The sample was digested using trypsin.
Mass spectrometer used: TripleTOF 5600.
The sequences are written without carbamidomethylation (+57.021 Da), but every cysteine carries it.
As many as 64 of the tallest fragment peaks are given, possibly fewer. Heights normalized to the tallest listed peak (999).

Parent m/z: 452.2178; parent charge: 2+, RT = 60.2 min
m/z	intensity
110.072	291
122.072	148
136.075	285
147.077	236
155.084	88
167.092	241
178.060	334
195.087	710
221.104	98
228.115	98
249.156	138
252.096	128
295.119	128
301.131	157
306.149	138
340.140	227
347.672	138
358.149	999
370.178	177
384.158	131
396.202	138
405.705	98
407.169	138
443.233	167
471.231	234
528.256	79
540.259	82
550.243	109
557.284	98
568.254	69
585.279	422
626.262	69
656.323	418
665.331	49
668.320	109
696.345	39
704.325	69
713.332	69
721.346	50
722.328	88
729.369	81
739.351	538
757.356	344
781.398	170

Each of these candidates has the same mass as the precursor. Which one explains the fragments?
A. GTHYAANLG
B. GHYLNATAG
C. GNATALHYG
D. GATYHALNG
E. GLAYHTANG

Candidate B.

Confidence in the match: very strong, 99%
Peaks accounted for: 147.077: y2 | 195.087: b2 | 358.149: b3 | 471.231: b4 | 585.279: b5 | 656.323: b6 | 757.356: b7 | 340.140: b3-H2O | 568.254: b5-NH3 | 739.351: b7-H2O | 370.178: b7-H2O++ | 405.705: b8-H2O++ | 167.092: a2 | 557.284: a5 | 729.369: a7 | 301.131: int. HY | 528.256: int. HYLN | 110.072: imm(H) | 136.075: imm(Y)